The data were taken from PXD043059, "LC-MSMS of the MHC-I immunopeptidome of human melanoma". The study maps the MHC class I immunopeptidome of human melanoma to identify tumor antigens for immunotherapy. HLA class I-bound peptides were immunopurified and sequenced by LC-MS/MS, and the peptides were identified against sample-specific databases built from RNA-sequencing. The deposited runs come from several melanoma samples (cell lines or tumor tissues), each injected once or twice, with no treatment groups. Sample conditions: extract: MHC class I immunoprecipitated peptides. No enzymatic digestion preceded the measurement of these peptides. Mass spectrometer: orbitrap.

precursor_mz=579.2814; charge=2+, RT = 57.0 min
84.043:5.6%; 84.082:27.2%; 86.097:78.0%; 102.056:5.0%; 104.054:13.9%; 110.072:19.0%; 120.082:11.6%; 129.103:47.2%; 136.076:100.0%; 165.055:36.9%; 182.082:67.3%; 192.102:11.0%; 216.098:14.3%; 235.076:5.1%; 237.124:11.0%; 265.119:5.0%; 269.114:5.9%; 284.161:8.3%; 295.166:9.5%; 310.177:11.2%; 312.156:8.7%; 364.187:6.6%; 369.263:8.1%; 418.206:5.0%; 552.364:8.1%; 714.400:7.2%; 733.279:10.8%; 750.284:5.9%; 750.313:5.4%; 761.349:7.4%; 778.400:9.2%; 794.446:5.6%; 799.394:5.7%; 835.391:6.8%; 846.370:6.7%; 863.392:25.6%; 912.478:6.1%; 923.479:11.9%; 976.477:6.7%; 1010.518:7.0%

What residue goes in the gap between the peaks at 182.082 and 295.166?
A difference of 113.084 is observed; it matches leucine or isoleucine (L/I), residue mass 113.084.

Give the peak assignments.
182.08 (y1), 295.17 (y2), 794.45 (y6), 923.48 (y7), 1010.52 (y8), 235.08 (b2), 750.31 (b6), 863.39 (b7), 976.48 (b8), 733.28 (b6-NH3), 799.39 (b7-CH4SO), 846.37 (b7-NH3), 912.48 (b8-CH4SO), 86.10 (immonium L/I), 102.06 (immonium E), 104.05 (immonium M), 136.08 (immonium Y)

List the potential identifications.
M(ox)SEERTLLY 99%

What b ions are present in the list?
b2, b6, b7 and b8.

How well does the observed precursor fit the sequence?
Error +4.2 ppm vs. calculated m/z 579.2790.

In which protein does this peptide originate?
Rho guanine nucleotide exchange factor 28 (ARHGEF28, Q8N1W1), residues 1081 to 1089.